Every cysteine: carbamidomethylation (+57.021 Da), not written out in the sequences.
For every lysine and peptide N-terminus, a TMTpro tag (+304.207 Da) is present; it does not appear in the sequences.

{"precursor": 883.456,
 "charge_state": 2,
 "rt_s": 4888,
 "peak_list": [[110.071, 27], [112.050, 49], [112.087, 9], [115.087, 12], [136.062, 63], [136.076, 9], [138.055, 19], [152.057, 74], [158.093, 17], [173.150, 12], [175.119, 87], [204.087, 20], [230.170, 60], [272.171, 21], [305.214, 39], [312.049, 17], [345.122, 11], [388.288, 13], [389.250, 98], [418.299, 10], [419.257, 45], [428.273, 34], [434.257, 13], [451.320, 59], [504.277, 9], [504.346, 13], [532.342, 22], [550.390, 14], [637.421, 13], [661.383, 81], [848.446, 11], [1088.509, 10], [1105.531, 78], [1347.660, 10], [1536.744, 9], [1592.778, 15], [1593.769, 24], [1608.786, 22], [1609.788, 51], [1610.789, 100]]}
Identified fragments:
imm R-NH3	112.087
y1-NH3	158.093
y1	175.119
cleaved tag	305.214
internal PCS	345.122
y3	389.250
b1	419.257
y4	504.277
a2	504.346
b2	532.342
b3	661.383
y8	848.446
y10-NH3	1088.509
y10	1105.531
y12	1347.660
Putative peptide: NLEPCSSAVDTLR
Reliability: 0.99
Not ruled out: none
Elemental formula: C67[13C]7H125N19[15N]2O26S; Calculated monoisotopic mass: 1764.9001 Da; Intensity explained: 42%; Bonds covered: 7 of 12; Species: Homo sapiens; Precursor neutral mass: 1764.897 Da; Order not fixed by the main ion series: P4-C5, S6-V9, T11-L12

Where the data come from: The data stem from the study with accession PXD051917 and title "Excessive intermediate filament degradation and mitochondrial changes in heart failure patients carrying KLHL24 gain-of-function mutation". In terms of species, the sample is from Homo sapiens. Digestion protease: trypsin. Mass spectrometer: Orbitrap Exploris 480. Fragmentation method: HCD.